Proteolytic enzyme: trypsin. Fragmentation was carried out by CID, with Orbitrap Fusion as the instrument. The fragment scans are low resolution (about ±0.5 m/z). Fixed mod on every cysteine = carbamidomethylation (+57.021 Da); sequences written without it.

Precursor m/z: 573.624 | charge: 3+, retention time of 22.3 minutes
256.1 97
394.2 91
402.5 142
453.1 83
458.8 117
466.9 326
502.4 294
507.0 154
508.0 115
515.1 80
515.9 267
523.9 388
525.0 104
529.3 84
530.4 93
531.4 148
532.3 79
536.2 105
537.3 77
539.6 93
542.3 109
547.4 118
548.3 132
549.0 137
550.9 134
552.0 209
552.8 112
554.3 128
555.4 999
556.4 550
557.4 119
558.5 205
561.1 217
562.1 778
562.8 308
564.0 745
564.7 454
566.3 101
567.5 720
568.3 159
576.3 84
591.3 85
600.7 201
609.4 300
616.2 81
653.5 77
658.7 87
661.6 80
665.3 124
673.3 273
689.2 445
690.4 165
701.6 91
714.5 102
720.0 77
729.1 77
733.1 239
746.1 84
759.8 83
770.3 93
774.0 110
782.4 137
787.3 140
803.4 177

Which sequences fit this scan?
VHPEIINENGNPSYK(+8)
Match confidence: 99%

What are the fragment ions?
y7++ 394.2, b7++ 402.5, y8++ 458.8, b8++ 466.9, y4 502.4, y9++ 515.9, b9++ 523.9, b5 576.3, b11++ 609.4, y5 616.2, y6 673.3, b6 689.2, b6 isotope 690.4, b13++ 701.6, y7 787.3, b7 803.4

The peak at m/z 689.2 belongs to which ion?
At m/z 689.2 the ion is b6, which denotes the first 6 residues (VHPEII), charge 1+.

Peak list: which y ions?
y4, y5, y6, y7, y8 and y9.

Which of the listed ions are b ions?
b5, b6, b7, b8, b9, b11 and b13.

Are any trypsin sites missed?
Zero missed sites.